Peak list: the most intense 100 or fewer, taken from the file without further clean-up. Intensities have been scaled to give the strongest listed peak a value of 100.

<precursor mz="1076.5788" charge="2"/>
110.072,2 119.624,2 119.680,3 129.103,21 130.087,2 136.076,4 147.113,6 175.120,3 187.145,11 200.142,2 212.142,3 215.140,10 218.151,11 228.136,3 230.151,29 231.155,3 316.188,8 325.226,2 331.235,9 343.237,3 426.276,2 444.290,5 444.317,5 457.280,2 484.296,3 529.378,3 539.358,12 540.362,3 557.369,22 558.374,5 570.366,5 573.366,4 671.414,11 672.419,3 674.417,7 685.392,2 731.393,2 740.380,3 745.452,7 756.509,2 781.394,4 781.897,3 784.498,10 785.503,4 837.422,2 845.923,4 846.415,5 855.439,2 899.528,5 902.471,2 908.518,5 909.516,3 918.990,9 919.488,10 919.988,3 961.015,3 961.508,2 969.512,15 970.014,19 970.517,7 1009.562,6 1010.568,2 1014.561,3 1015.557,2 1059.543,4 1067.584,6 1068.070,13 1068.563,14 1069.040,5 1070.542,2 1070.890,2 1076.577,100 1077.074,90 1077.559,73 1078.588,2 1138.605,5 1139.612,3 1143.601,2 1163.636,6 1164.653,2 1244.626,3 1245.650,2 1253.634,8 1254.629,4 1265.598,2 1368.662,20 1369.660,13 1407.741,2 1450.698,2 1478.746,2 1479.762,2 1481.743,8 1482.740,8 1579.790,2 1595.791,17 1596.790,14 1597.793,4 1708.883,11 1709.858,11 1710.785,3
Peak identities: 147.113 is y1 +K, 218.151 is y2 +A, 331.235 is y3 +L, 444.317 is y4 +L, 573.366 is y5 +E, 674.417 is y6 +T, 745.452 is y7 +A, 908.518 is y8 +Y, 1009.562 is y9 +T, 1138.605 is y10 +E, 1253.634 is y11 +D, 1368.662 is y12 +D, 1481.743 is y13 +I, 1595.791 is y14 +N, 1708.883 is y15 +L, 918.990 is y16^2 +K, 969.512 is y17^2 +T, 215.140 is b2 +TI, 316.188 is b3 +T, 444.290 is b4 +K, 557.369 is b5 +L, 671.414 is b6 +N, 784.498 is b7 +I, 899.528 is b8 +D, 1014.561 is b9 +D, 1143.601 is b10 +E, 1478.746 is b13 +TYA, 1579.790 is b14 +T, 129.103 is y1-H2O, 130.087 is y1-NH3, 200.142 is y2-H2O, 426.276 is b4-H2O, 539.358 is b5-H2O, 781.394 is b14-H2O^2, 845.923 is b15-H2O^2, 846.415 is b15-NH3^2, 902.471 is b16-H2O^2, 187.145 is a2, 529.378 is a5, 1067.584 is prec-H2O^2, 1068.070 is prec-NH3^2, 1076.577 is prec^2, 212.142 is TK-H2O internal, 228.136 is LN internal, 230.151 is TK internal, 325.226 is ITK-H2O internal, 343.237 is ITK internal, 457.280 is TKLN internal, 136.076 is Y immonium, 231.155 is TK internal+i, 540.362 is b5-H2O+i, 558.374 is b5+i, 672.419 is b6+i, 781.897 is b14-H2O^2+i, 785.503 is b7+i, 909.516 is y8+i, 919.488 is y16^2+i, 919.988 is y16^2+2i, 970.014 is y17^2+i, 970.517 is y17^2+2i, 1010.568 is y9+i, 1015.557 is b9+i, 1068.563 is prec-NH3^2+i, 1077.074 is prec^2+i, 1139.612 is y10+i, 1254.629 is y11+i, 1369.660 is y12+i, 1482.740 is y13+i, 1596.790 is y14+i, 1597.793 is y14+2i
Best candidate: TITKLNIDDETYATELLAK 99%
Modifications: none | Molecular formula: C95H158N22O34 | Theoretical neutral mass: 2151.1311 Da | Intensity explained: 81% | Bond coverage: 17 of 18 | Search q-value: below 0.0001 | Precursor neutral mass: 2151.143 Da | Residues whose order the peaks leave open: T1-I2

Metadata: Organisms in this study: Nitratidesulfovibrio vulgaris str. Hildenborough and Methanococcus maripaludis S2. The sample: material: whole cells; medium: CCMA medium, anaerobic, 37 °C; time: stationary phase. Digest: trypsin. Note that the data were acquired on Orbitrap Exploris 480 with HCD fragmentation.